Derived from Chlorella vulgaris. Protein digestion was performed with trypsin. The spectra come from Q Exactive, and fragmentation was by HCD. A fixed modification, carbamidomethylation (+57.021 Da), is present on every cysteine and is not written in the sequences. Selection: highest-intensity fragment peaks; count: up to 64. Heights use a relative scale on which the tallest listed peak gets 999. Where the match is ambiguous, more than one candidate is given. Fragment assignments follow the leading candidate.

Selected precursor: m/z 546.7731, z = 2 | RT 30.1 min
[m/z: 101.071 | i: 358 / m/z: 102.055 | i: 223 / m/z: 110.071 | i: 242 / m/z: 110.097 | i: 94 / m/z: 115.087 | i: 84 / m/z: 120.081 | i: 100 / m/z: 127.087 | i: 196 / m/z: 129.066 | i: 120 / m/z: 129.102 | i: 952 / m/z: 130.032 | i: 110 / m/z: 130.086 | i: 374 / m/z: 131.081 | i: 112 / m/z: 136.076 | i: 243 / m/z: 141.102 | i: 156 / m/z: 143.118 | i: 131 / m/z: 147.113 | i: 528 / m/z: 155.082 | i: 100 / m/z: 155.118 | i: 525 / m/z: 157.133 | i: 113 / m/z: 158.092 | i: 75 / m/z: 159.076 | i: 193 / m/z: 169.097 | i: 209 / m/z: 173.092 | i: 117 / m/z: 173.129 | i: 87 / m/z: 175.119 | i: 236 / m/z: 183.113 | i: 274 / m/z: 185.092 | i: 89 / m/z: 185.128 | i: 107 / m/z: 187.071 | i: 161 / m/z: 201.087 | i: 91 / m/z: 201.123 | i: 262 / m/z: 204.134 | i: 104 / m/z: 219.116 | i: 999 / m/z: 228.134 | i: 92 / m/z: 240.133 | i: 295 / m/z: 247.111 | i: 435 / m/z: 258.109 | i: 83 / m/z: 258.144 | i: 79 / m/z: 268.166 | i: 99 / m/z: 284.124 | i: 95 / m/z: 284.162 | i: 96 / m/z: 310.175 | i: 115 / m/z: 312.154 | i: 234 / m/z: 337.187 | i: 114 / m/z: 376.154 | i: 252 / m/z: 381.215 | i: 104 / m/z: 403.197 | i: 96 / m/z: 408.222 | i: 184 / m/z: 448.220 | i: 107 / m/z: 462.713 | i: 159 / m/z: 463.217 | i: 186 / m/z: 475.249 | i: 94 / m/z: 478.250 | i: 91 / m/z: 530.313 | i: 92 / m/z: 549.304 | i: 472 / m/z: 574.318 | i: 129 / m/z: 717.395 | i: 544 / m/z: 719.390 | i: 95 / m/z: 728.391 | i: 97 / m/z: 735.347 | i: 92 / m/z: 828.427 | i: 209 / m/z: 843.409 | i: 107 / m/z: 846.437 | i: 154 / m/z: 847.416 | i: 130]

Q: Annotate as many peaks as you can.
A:
ion	m/z
immonium E	102.055
y1-H2O	129.102
y1-NH3	130.086
immonium Y	136.076
y1	147.113
b2-CH4SO	183.113
a2	219.116
int APA	240.133
b2	247.111
y2	310.175
b3-CH4SO	312.154
int PAPA	337.187
b3	376.154
y3	381.215
int PAAY	403.197
int PAPAA	408.222
y5	549.304
y7	717.395
y8-H2O	828.427
y8	846.437

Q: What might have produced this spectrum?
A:
1) M[Oxidation]VEPAPAAYK - firm, 99%